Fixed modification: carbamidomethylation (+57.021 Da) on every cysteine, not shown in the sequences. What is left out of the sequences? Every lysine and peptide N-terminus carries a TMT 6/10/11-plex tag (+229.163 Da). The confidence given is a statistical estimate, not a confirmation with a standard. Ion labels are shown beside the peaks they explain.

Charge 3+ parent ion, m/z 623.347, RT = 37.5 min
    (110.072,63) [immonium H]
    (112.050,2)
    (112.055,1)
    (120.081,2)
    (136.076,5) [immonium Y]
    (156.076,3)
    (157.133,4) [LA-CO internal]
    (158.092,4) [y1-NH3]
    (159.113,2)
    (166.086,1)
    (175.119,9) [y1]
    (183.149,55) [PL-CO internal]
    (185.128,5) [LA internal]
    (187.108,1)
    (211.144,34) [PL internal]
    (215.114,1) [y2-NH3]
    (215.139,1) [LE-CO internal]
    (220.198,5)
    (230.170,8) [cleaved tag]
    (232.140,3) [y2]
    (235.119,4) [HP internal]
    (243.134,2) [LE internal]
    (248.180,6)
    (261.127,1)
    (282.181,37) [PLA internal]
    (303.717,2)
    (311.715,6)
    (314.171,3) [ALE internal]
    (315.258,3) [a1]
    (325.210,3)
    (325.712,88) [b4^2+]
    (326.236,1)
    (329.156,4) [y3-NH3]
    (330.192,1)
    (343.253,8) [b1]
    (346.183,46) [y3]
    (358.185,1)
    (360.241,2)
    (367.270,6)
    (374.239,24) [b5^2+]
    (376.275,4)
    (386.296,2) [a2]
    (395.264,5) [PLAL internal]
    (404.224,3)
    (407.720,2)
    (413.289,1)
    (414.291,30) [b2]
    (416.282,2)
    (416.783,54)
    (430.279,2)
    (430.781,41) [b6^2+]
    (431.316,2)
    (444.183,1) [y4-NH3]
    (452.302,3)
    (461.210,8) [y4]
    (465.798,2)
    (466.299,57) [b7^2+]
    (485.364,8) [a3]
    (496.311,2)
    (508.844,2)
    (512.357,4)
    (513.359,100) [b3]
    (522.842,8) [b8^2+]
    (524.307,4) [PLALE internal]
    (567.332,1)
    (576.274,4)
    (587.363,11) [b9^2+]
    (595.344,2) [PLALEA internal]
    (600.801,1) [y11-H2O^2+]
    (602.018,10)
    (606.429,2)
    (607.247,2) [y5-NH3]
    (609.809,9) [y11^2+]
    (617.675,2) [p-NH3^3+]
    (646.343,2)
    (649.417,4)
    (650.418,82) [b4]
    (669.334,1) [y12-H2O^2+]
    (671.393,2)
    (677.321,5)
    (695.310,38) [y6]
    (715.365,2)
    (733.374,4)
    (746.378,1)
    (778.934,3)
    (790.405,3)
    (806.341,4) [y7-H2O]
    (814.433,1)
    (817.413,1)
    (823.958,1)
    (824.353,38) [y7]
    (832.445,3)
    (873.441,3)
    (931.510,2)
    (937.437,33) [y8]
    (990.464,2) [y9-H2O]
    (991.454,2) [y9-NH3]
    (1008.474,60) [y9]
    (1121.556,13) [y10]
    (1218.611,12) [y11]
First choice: IAVHPLALEAYDNGR
Reliability: 99%
Modified residues: only the fixed ones; Elemental formula: C81[13C]4H135N22[15N]O24; Calculated monoisotopic mass: 1867.0155 Da; Explained intensity: 84%; Bond coverage: 13 of 14; Source protein: Phosphoenolpyruvate synthase (DQK91_06945, A0A6P1ZK04); Taxon: Oceanidesulfovibrio marinus; Measured neutral mass: 1867.019 Da; Order not fixed by the main ion series: A10-Y11

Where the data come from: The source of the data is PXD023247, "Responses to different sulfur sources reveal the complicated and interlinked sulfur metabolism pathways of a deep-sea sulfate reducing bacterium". Taxonomy: Oceanidesulfovibrio marinus. Recorded for this sample: run type: fraction series; strain: CS1; material: cells. The protein sample was treated with trypsin for digestion. Recorded with HCD fragmentation (instrument: Q Exactive Plus).